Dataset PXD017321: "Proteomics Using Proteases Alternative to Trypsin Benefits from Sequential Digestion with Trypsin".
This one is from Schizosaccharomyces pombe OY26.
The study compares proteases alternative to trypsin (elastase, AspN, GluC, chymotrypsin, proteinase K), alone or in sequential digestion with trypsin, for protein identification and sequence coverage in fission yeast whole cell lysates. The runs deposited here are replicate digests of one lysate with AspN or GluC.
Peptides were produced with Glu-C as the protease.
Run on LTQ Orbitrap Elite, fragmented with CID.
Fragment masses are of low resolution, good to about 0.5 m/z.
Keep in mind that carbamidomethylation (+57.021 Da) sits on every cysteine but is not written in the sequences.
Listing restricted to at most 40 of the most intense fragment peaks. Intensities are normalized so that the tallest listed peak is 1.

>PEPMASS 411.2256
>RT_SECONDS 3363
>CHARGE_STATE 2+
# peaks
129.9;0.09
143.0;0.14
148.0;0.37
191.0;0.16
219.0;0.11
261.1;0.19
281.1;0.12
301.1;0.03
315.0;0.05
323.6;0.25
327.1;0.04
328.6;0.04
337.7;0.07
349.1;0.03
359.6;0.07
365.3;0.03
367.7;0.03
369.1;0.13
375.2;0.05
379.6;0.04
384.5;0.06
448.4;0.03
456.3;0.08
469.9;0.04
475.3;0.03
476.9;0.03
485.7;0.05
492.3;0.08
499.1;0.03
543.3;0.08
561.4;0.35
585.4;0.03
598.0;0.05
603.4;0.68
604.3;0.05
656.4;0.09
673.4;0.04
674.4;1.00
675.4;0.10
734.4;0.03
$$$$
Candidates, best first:
- SMKTIIE [firm, 99%]
Mods: none
Formula: C35H64N8O12S
Mass error: +0.3 ppm
Matched intensity: 69%
Bonds covered: 5 of 6
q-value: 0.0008
From protein: Triosephosphate isomerase (tpi1, P07669)
Position in protein: 19-25
Observed mass: 820.437 Da
Labelled peaks: {"b6+": 674.4, "y5+": 603.4, "y1+": 148.0, "b5+": 561.4, "y2+": 261.1, "a2+": 191.0, "b5++": 281.1, "b2+": 219.0, "b6+ isotope": 675.4, "b6-H2O+": 656.4, "b5-H2O+": 543.3, "y5+ isotope": 604.3, "y6++": 367.7, "y5-H2O+": 585.4, "y4+": 475.3, "y6+": 734.4}